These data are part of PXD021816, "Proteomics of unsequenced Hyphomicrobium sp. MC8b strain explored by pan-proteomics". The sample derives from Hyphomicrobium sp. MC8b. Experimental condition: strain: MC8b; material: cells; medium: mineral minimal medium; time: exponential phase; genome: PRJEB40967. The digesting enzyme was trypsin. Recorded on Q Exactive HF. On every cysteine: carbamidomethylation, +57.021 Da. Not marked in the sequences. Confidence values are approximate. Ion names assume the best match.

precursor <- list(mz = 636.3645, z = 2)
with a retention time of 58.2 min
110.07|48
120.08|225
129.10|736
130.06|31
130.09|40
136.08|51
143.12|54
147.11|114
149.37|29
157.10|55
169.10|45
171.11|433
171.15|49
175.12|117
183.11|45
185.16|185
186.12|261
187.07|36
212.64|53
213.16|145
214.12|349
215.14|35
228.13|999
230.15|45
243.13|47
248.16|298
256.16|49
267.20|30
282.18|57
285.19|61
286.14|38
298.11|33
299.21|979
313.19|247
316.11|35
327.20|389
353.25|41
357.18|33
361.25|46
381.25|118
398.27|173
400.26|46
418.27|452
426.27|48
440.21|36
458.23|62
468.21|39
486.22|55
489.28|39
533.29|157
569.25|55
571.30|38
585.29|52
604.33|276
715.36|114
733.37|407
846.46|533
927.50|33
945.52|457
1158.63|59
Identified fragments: -
Top hit: unassigned